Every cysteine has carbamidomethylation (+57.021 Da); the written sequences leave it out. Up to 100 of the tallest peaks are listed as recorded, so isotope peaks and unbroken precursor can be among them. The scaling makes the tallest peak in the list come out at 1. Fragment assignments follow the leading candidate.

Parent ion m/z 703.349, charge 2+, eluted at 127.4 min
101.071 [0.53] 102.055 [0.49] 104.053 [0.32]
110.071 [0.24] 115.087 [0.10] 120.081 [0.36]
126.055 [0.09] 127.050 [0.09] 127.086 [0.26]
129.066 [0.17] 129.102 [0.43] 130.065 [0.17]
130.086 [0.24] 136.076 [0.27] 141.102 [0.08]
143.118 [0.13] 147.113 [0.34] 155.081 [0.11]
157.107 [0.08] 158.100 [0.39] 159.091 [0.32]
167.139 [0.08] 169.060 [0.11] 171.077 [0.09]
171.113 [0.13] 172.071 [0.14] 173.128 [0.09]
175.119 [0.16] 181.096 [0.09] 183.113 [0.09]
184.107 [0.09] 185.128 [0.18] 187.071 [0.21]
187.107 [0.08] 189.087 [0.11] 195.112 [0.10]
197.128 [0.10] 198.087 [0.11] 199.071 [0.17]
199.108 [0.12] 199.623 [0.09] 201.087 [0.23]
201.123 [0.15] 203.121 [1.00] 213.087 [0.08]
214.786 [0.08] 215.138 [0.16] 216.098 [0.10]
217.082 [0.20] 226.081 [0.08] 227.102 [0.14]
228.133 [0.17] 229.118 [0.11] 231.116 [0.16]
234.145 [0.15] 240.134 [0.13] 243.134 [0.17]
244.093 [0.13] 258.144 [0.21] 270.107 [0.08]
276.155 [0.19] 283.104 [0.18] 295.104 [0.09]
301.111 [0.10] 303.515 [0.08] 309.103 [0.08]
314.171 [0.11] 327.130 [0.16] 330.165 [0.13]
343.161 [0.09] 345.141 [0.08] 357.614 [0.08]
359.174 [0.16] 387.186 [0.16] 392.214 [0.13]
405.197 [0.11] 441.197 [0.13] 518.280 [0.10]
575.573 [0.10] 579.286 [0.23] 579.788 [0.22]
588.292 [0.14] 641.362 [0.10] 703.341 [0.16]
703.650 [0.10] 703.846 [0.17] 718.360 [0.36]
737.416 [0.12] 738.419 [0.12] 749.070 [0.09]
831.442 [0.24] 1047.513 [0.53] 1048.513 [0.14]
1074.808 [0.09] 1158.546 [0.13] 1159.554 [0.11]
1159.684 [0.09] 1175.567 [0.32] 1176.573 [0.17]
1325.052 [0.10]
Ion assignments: 101.071 -> Q immonium | 102.055 -> E immonium | 104.053 -> M immonium | 129.102 -> y1-H2O | 130.086 -> y1-NH3 | 147.113 -> y1 | 203.121 -> a2 | 231.116 -> b2 | 258.144 -> y2-H2O | 276.155 -> y2 | 314.171 -> internal ELA | 327.130 -> internal QSE-H2O | 330.165 -> internal SEL | 345.141 -> internal QSE | 359.174 -> b3 | 387.186 -> y3-H2O | 405.197 -> y3 | 518.280 -> y4 | 579.286 -> y10-H2O(2+) | 579.788 -> y10-H2O(2+) M+1 | 588.292 -> y10(2+) | 703.341 -> prec(2+) | 703.846 -> prec(2+) M+1 | 718.360 -> y6 | 831.442 -> y7 | 1047.513 -> y9 | 1048.513 -> y9 M+1 | 1158.546 -> y10-NH3 | 1159.554 -> y10-NH3 M+1 | 1175.567 -> y10 | 1176.573 -> y10 M+1
Sequence: MVQSELAELEEK (near certain, 99%)
Mods: none
Elemental formula: C59H100N14O23S
Monoisotopic mass: 1404.6806 Da
Precursor neutral mass: 1404.683 Da

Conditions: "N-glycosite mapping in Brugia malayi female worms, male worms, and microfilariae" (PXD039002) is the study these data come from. The analysed material came from Brugia malayi. The sample: material: whole worms; time: adult male; treatment: PNGase F deglycosylation in 18O water; extract: total tryptic peptides (no enrichment). Protease used: trypsin. Acquired on Q Exactive.